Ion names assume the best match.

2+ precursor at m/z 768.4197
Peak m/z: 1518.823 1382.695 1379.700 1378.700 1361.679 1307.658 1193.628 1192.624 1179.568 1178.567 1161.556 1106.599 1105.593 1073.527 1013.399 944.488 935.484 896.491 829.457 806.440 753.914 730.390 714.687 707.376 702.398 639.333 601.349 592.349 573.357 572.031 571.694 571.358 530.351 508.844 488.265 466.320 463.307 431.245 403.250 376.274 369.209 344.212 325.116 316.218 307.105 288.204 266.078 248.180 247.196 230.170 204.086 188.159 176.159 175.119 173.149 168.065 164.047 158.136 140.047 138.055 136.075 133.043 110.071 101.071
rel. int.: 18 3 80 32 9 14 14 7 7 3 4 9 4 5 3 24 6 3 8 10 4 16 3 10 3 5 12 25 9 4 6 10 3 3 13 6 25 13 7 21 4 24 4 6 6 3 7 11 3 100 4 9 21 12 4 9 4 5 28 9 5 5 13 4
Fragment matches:
m/z 230.170: intact tag
m/z 316.218: a1
m/z 344.212: b1
m/z 376.274: y1
m/z 403.250: a2
m/z 431.245: b2
m/z 463.307: y2
m/z 488.265: b3
m/z 573.357: a4
m/z 592.349: y3
m/z 601.349: b4
m/z 702.398: a5
m/z 707.376: y4
m/z 730.390: b5
m/z 806.440: y5
m/z 829.457: b6
m/z 935.484: y6
m/z 944.488: b7
m/z 1073.527: b8
m/z 1105.593: y8
m/z 1192.624: y9
ID: (tmt)-NSGIEVDESK(tmt)
Conf.: very high, 99%
Monoisotopic mass: 1534.8244 Da | Share of listed intensity explained: 46% | Backbone bonds with an ion: 9 of 9 | Source protein: Kinesin-like protein (NEMVEDRAFT_v1g94108, A7RUT6) | Location: 559-568

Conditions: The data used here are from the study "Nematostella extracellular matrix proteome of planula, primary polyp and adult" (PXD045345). Source organism: Nematostella vectensis. Recorded for this sample: material: decellularized mesoglea (extracellular matrix). Digestion of the proteins employed trypsin. The instrument was Q Exactive.